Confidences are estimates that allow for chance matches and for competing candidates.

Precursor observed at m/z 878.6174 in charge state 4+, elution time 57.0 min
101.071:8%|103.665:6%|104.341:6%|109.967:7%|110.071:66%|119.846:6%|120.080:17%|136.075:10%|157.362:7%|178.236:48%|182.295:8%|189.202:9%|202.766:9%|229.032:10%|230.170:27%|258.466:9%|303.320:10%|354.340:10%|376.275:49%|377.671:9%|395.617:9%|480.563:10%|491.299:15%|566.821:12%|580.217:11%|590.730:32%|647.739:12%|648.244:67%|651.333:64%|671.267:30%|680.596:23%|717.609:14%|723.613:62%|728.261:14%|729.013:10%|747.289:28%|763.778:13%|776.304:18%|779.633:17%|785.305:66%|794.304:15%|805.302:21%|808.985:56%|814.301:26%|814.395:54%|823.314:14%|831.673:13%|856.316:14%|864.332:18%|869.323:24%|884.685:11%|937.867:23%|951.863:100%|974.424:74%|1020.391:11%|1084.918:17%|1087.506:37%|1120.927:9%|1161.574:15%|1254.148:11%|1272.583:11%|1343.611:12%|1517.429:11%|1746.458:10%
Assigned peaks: 376.275 y1; 491.299 y2; 651.333 y3; 814.395 y4; 974.424 y5; 1087.506 y6; 1272.583 y8; 1343.611 y9; 794.304 b4; 590.730 b7²⁺; 648.244 b8²⁺; 728.261 b9²⁺; 763.778 b10²⁺; 814.301 b11²⁺; 951.863 b13²⁺; 1020.391 b14²⁺; 680.596 b14³⁺; 1084.918 b15²⁺; 723.613 b15³⁺; 747.289 b16³⁺; 785.305 b17³⁺; 808.985 b18³⁺; 805.302 b11-H2O²⁺; 869.323 b12-H2O²⁺; 101.071 imm Q; 110.071 imm H; 120.080 imm F; 136.075 imm Y; 230.170 cleaved tag
Candidates, best first:
1. (+229.16)-C(+57.02)C(+57.02)EDRDDDC(+57.02)ATQFHEANALC(+57.02)YC(+57.02)DK(+229.16): 0.99
Modifications: a TMT 6/10/11-plex tag on the N-terminus, carbamidomethylation on C1, carbamidomethylation on C2, carbamidomethylation on C9, carbamidomethylation on C20, carbamidomethylation on C22 and a TMT 6/10/11-plex tag on K24
Molecular formula: C135[13C]8H217N39[15N]2O52S5
Monoisotopic mass: 3510.4409 Da
Intensity explained: 70%
Bonds covered: 17 of 23
Protein match: SMB domain-containing protein (TINAG, A0ABI7X2L2)
Taxon: Felis catus
Neutral mass: 3510.440 Da

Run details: The sample derives from Felis catus. The digest was prepared with trypsin. These spectra were measured on Orbitrap Fusion Lumos.